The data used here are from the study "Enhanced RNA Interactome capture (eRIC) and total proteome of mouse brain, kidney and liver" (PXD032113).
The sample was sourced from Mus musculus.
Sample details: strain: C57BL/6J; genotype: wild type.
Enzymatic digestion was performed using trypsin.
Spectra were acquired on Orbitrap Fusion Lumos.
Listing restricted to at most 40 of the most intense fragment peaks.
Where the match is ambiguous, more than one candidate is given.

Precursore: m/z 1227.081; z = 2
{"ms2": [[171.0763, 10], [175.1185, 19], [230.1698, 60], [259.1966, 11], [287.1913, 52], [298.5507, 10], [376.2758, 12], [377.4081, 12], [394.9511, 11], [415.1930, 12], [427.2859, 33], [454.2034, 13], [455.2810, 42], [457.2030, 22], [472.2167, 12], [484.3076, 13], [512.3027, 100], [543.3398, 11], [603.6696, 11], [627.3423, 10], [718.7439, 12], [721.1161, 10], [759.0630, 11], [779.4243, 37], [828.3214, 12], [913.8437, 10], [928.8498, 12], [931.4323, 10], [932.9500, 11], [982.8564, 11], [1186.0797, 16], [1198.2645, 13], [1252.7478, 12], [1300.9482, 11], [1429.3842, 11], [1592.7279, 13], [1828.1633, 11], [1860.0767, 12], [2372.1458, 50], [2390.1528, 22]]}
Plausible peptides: {"(+229.16)-GPAGPP(+15.99)GP(+15.99)P(+15.99)GASGSP(+15.99)GLQGM(+15.99)P(+15.99)GER": 0.35}
Precursor neutral mass: 2452.147 Da
Fragment matches:
171.0763	int P(+15.99)G
175.1185	y1
230.1698	cleaved tag
259.1966	a1
287.1913	b1
427.2859	a3
455.2810	b3
457.2030	y4-NH3
484.3076	a4
512.3027	b4
779.4243	b7